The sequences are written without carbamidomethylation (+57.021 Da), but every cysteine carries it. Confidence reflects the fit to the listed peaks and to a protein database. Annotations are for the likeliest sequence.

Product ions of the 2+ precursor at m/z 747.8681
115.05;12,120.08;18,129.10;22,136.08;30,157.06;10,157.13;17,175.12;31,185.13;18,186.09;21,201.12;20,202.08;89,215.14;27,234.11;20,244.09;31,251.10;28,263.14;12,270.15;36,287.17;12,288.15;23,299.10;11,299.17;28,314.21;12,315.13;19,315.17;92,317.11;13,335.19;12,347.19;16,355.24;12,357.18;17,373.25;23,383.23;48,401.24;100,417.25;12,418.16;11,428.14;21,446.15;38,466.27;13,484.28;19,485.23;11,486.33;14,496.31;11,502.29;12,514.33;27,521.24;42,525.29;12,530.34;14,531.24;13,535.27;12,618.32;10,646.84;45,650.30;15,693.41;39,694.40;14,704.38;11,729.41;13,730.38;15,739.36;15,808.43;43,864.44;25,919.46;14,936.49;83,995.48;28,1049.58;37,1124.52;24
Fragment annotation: 175.12 [y1] | 417.25 [y3] | 530.34 [y4] | 693.41 [y5] | 808.43 [y6] | 936.49 [y7] | 1049.58 [y8] | 525.29 [y8(2+)] | 618.32 [y10(2+)] | 646.84 [y11(2+)] | 317.11 [b4] | 446.15 [b5] | 919.46 [y7-17] | 299.10 [b4-18] | 428.14 [b5-18] | 418.16 [a5] | 739.36 [p-17(2+)] | 244.09 [int GGE] | 357.18 [int IQD] | 136.08 [immonium Y]
Putative peptide: SDGGEIQDYLNKR - almost certain, 99%
Modified residues: none
Calculated mass: 1493.7110 Da
Error: +7.1 ppm
Order not fixed by the main ion series: S1-D2, N11-K12

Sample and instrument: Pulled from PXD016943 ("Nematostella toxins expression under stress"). Organism: Nematostella vectensis. Sample conditions: material: whole polyps (3 females pooled); strain: North Carolina population; treatment: control (20 °C, normal conditions). For digestion, trypsin was used. Fragmentation by HCD; spectra measured on Q Exactive.